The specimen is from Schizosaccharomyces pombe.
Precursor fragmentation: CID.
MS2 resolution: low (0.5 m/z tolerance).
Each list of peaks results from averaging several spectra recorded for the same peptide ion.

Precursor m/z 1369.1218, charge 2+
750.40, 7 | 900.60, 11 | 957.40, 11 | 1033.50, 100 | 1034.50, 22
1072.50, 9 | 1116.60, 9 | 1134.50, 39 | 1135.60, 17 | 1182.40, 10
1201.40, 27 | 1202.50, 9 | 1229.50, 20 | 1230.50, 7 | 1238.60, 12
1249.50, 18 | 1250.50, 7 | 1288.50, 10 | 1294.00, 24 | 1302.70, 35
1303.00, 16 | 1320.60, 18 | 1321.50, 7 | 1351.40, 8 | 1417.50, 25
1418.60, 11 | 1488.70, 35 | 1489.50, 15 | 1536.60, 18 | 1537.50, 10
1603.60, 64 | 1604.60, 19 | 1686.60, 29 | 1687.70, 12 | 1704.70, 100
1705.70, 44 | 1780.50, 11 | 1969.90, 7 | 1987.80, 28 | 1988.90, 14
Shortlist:
* TVYVEHDIDESEADTPSVDFILQD 99%
PTMs: none
Formula: C119H177N27O47
Intensity explained: 88%
Backbone bonds with an ion: 11 of 23
Protein match: Elongation factor 3 (tef3, O94489)
Position in protein: 494-517
Stretches of unproven order: T1-I8, P16-V18, D19-L22
Assigned peaks: 1704.70 b15, 1033.50 y9, 1603.60 b14, 1705.70 b15 13C, 1134.50 y10, 1488.70 b13, 1302.70 b23²⁺, 1686.60 b15-H2O, 1987.80 b18, 1201.40 b10, 1417.50 b12, 1034.50 y9 13C, 1604.60 b14 13C, 1249.50 y11, 1320.60 y12, 1536.60 y14, 1135.60 y10 13C, 1489.50 b13 13C, 1988.90 b18 13C, 1687.70 b15-H2O 13C, 1238.60 b22²⁺, 957.40 b8, 1418.60 b12 13C, 1288.50 b11, 1537.50 y14 13C, 1072.50 b9, 1202.50 b10 13C, 1116.60 b20-H2O²⁺ or y10-H2O, 750.40 y6, 1321.50 y12 13C, 1250.50 y11 13C, 1969.90 b18-H2O